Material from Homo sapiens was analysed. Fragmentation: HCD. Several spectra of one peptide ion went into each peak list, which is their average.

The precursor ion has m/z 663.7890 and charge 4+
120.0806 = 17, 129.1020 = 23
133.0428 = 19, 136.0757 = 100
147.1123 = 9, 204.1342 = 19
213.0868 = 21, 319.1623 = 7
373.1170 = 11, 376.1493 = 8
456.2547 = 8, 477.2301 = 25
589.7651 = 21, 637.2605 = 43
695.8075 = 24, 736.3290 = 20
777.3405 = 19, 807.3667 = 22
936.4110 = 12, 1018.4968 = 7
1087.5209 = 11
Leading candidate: KGERDGDFIC(+57.02)PDYYEAVC(+57.02)GTDGK [99%]
Chemical formula: C112H166N30O41S2; Share of listed intensity explained: 96%; Cleavages seen: 12 of 22; Protein match: Serine protease inhibitor Kazal-type 5 (SPINK5, Q9NQ38); Protein positions: 102-124; Species: Homo sapiens; Stretches of unproven order: K1-I9, P11-D12, G19-T20
Explained peaks: 120.0806 = F immonium, 129.1020 = y1-H2O, 133.0428 = C(cam) immonium, 136.0757 = Y immonium, 147.1123 = y1, 204.1342 = y2, 213.0868 = int. PD, 319.1623 = y3, 373.1170 = int. C(+57.02)PD, 376.1493 = int. PDY, 477.2301 = y5, 589.7651 = b10 2+, 637.2605 = y6, 695.8075 = b12 2+, 736.3290 = y7, 777.3405 = b13 2+, 807.3667 = y8, 936.4110 = y9, 1018.4968 = b9